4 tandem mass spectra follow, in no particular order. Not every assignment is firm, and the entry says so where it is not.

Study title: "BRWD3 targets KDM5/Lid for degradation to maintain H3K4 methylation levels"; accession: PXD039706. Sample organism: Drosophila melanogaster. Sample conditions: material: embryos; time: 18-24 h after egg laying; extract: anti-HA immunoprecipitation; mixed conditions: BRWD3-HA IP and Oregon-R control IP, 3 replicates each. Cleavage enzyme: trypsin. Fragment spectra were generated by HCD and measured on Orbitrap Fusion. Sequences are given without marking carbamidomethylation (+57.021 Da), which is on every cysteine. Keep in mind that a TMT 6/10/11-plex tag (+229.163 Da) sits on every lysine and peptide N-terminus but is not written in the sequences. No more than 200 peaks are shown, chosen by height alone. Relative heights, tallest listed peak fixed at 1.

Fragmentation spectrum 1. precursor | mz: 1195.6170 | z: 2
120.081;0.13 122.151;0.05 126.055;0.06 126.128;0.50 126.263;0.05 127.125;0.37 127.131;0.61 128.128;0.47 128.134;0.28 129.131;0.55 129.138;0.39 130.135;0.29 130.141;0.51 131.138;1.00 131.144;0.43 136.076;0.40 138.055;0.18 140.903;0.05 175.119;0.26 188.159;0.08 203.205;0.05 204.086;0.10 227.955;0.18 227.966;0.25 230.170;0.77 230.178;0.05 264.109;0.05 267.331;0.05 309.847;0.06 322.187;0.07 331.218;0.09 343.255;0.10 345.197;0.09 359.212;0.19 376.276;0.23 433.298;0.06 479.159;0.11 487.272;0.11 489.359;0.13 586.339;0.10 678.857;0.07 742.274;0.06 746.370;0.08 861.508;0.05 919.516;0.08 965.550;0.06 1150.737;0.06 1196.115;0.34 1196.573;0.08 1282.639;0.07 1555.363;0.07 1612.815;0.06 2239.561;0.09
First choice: EQVCQAVEDEIQNELK
Match probability: 0.90
Modifications: only the fixed ones
Precursor error: -0.3 ppm
Intensity explained: 66%
Backbone bonds with an ion: 6 of 15
Taxon: Drosophila melanogaster
Residues the ladder does not order: Q5-E14
Peaks accounted for: 131.14 = reporter, 230.17 = tag ion, 127.13 = reporter, 129.13 = reporter, 130.14 = reporter, 126.13 = reporter, 128.13 = reporter, 131.14 = reporter, 129.14 = reporter, 127.13 = reporter, 130.14 = reporter, 128.13 = reporter, 376.28 = y1, 359.21 = b1, 489.36 = y2, 487.27 = b2, 586.34 = b3, 331.22 = a1, 746.37 = b4

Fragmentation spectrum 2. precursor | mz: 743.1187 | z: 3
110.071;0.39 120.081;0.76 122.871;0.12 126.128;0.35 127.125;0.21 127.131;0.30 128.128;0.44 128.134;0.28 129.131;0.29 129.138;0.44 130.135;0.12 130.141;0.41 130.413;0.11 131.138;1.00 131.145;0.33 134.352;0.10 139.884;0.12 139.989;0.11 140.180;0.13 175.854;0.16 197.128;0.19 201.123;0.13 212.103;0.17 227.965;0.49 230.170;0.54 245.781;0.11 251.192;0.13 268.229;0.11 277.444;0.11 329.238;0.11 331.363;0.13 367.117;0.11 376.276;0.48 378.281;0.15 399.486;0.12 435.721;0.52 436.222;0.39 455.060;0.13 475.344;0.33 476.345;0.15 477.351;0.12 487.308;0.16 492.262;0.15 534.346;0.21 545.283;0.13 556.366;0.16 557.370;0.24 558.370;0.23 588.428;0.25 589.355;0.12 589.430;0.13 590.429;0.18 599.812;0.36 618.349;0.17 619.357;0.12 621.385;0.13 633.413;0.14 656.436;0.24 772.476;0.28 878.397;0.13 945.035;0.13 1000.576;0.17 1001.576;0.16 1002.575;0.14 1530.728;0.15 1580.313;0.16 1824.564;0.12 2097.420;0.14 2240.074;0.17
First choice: no reliable match

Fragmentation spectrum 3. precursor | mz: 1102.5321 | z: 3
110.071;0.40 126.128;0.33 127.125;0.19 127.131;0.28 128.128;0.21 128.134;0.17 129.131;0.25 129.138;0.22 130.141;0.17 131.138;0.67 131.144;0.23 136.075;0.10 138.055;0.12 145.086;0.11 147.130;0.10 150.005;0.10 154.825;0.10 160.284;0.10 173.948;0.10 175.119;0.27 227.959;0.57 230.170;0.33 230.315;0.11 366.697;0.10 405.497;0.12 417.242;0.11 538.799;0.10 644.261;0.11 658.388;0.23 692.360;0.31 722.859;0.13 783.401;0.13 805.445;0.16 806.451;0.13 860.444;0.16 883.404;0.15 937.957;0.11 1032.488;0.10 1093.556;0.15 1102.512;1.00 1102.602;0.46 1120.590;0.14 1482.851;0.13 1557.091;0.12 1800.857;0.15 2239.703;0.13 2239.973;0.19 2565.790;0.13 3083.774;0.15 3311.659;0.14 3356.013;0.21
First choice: not identified

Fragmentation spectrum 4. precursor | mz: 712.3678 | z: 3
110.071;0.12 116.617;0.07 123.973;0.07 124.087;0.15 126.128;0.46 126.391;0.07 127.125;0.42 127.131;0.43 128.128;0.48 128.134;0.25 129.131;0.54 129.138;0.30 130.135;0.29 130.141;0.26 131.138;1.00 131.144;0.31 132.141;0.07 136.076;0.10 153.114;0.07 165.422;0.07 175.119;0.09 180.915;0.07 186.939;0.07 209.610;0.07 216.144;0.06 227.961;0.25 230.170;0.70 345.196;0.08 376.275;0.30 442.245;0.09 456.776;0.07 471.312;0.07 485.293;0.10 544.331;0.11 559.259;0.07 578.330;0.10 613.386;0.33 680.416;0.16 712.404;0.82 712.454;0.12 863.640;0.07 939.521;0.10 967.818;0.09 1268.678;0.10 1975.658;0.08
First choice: none found